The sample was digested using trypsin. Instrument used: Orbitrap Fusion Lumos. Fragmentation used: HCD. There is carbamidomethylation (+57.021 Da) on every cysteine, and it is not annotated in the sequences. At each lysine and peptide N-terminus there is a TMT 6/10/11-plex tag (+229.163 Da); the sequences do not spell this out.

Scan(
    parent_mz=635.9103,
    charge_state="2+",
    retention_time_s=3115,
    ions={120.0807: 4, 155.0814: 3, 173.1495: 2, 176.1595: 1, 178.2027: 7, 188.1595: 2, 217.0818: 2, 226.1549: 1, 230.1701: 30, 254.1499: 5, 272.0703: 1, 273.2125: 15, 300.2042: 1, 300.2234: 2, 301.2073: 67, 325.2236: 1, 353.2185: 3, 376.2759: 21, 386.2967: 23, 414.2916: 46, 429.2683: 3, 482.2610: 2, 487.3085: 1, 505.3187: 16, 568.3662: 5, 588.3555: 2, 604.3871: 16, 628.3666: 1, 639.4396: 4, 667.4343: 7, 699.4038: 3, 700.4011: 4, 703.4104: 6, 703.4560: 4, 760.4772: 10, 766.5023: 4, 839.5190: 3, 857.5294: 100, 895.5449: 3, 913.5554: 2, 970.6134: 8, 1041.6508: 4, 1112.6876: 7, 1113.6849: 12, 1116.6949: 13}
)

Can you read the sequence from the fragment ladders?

Precursor m/z 635.9103 at 2+ works out to 1269.806 Da neutral mass.

y-ion ladder, read starting at the C-terminus, from H2O plus a proton (19.018):
y1 376.2759: +357.2581 = K(+229.16)
y2 505.3187: +129.0428 = E
y3 604.3871: +99.0684 = V
y4 703.4560: +99.0689 = V
y5 760.4772: +57.0212 = G
y6 857.5294: +97.0522 = P
y7 970.6134: +113.0840 = L/I
From the last y ion to the whole peptide (MH+): 300.20 = A with the terminal +229.16

b ions in order from the N-terminus, measured from a proton (1.007):
b1 301.2073: +300.2000 = A with the terminal +229.16
b2 414.2916: +113.0843 = L/I
b4 568.3662: +154.0746 = a gap, perhaps G + P
b5 667.4343: +99.0681 = V
b6 766.5023: +99.0680 = V
b7 895.5449: +129.0426 = E
MH+ - H2O - last b ion: 357.26 = K(+229.16)

The match is the peptide AIPGVVEK. Its calculated mass is 1269.806 Da. The ladders do not distinguish L from I.

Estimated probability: 0.99
Fragment ions:
376.2759	y1+
505.3187	y2+
604.3871	y3+
703.4560	y4+
760.4772	y5+
857.5294	y6+
429.2683	y6++
970.6134	y7+
301.2073	b1+
414.2916	b2+
568.3662	b4+
667.4343	b5+
766.5023	b6+
895.5449	b7+
487.3085	y2-H2O+
839.5190	y6-H2O+
273.2125	a1+
386.2967	a2+
639.4396	a5+
155.0814	internal PG
254.1499	internal PGV
353.2185	internal PGVV
482.2610	internal PGVVE
230.1701	intact tag